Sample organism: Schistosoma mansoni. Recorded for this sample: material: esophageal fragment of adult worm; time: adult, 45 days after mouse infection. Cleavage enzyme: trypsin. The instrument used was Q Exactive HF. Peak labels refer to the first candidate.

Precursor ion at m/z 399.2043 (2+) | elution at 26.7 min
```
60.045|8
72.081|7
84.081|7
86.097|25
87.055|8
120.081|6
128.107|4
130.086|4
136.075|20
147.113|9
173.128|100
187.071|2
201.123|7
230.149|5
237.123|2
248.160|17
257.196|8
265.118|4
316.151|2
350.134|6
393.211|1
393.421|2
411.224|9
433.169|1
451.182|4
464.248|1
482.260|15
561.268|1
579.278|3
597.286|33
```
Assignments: 147.113 is y1+ +K, 248.160 is y2+ +T, 411.224 is y3+ +Y, 482.260 is y4+ +A, 597.286 is y5+ +D, 201.123 is b2+ +SL, 316.151 is b3+ +D, 130.086 is y1-NH3+, 230.149 is y2-H2O+, 393.211 is y3-H2O+, 464.248 is y4-H2O+, 579.278 is y5-H2O+, 60.045 is a1+, 173.128 is a2+, 187.071 is internal DA, 237.123 is internal YT-CO, 265.118 is internal YT, 350.134 is internal DAY, 451.182 is internal DAYT, 84.081 is imm K-NH3, 86.097 is imm L/I, 136.075 is imm Y
Candidate sequences:
1. SLDAYTK (confidence 99%)
PTMs: none; Elemental formula: C35H56N8O13; Matched intensity: 88%; Bonds covered: 5 of 6; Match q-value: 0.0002; Precursor neutral mass: 796.394 Da; Order not shown by the fragments: S1-L2